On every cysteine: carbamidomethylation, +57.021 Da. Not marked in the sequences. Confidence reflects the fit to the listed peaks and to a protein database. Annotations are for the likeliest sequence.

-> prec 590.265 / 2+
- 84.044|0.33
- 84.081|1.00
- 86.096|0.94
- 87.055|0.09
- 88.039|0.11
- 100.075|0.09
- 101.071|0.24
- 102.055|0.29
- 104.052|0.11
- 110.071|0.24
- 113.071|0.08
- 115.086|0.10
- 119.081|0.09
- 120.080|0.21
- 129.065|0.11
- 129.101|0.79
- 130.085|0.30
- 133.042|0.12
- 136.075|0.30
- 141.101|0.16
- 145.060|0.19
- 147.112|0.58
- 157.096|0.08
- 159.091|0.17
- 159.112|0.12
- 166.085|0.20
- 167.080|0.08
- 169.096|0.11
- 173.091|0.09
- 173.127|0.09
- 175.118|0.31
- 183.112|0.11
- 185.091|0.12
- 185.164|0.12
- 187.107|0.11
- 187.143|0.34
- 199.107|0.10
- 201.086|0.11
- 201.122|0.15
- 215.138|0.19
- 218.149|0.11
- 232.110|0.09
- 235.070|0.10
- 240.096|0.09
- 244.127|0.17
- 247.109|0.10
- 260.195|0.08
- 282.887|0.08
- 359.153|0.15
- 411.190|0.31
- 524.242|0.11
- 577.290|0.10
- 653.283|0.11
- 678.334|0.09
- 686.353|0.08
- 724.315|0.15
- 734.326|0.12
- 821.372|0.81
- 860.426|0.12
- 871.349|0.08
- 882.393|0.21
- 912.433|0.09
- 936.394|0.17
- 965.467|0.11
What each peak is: [(175.118, "y1"), (524.242, "y4"), (653.283, "y5"), (724.315, "y6"), (821.372, "y7"), (411.190, "y7^2"), (936.394, "y8"), (145.060, "b2"), (244.127, "b3"), (359.153, "b4"), (84.044, "immonium E-H2O"), (88.039, "immonium D"), (102.055, "immonium E"), (136.075, "immonium Y")]
Best match: SGVDPAEEYGR, 99%
Chemical formula: C49H74N14O20 | Monoisotopic mass: 1178.5204 Da | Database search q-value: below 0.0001 | Source protein: Thimet oligopeptidase (THOP1, A0A671VJU2) | Location: 598-608 | Taxon: Sparus aurata | Order not shown by the fragments: S1-G2, E8-G10

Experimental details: Origin (species): Sparus aurata. Sample conditions: material: skin mucus; treatment: repeated net-handling. Proteolysis was carried out with trypsin. The measurements were made on Q Exactive.